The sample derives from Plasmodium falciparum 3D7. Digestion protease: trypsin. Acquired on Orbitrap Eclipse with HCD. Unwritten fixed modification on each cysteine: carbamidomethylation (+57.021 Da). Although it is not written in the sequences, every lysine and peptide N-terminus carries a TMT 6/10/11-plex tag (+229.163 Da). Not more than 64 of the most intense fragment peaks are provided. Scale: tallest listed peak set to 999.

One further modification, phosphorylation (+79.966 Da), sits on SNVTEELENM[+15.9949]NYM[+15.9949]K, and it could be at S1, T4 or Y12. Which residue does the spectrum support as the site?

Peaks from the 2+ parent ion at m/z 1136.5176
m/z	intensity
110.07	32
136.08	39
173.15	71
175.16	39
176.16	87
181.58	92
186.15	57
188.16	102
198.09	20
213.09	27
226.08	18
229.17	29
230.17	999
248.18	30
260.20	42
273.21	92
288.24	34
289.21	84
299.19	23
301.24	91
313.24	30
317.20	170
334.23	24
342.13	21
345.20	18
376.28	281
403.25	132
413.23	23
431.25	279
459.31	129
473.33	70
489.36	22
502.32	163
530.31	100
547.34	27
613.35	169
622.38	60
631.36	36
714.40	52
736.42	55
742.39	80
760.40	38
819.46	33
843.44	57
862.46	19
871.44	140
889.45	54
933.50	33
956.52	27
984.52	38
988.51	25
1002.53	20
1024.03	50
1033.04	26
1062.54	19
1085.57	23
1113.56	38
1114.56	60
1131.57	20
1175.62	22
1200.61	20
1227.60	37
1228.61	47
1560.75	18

Agreement with b4 at 631.36, b5 at 760.40 and b6 at 889.45 is found for Y12 but not for T4. Y12 fits b1 at 317.20, b2 at 431.25 and b3 at 530.31; the alternative, S1, fails to. So it is Y12: SNVTEELENM[+15.9949]NY[+79.9663]M[+15.9949]K.

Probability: 99%
Peaks accounted for:
Imm-Y 136.08
cleaved tag 230.17
a1 289.21
b1 317.20
y1 376.28
a2 403.25
b2-H2O 413.23
b2 431.25
y2-CH4SO 459.31
a3 502.32
b3 530.31
b4-H2O 613.35
b4 631.36
b5-H2O 742.39
b5 760.40
b6-H2O 871.44
b6 889.45
b7-H2O 984.52
b7 1002.53
b8-H2O 1113.56
b8 1131.57
b9-H2O 1227.60
b9-H2O iso1 1228.61